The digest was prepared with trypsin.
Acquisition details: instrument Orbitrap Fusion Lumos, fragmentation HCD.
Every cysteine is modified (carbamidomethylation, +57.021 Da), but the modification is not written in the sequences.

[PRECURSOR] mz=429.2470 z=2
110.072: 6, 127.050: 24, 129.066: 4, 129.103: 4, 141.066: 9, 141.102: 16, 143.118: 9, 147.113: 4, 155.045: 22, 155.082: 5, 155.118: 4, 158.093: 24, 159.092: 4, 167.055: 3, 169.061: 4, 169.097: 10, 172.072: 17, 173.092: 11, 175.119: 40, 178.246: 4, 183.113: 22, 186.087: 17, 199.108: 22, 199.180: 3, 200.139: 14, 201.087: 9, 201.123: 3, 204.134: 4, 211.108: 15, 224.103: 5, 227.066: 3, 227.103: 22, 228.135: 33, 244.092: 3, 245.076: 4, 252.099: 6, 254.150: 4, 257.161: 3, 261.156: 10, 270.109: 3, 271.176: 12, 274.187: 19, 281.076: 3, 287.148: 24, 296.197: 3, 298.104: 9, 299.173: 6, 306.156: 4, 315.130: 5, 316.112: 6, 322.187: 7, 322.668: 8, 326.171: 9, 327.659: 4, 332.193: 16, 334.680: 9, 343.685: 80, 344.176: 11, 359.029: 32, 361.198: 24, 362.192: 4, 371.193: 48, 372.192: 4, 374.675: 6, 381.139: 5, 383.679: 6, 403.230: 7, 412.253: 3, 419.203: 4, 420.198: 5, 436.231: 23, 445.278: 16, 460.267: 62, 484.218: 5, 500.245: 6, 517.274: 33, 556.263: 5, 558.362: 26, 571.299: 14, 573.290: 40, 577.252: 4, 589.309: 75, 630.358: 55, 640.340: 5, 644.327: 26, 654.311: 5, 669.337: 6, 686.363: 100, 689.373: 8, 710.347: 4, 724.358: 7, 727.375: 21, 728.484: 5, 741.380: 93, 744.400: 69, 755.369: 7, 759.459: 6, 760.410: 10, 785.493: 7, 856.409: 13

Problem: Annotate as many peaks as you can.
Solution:
y1	175.119
y2	274.187
y3	403.230
y4	517.274
y5	630.358
y6	744.400
b2	228.135
y1-NH3	158.093
y2-NH3	257.161
y4-NH3	500.245
y6-NH3	727.375
b2-NH3	211.108
a2	200.139

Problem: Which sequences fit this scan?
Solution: ININEVR (confidence 0.99)
Another precursor seems to contribute: AGGIILAGGK, 2+, precursor 428.77. Ions: b2 129.066, y1 147.113, b3 186.087, y2 204.134, y3 261.156, b4 299.173, y4 332.193, b5 412.253, y5 445.278, y6 558.362, y9 785.493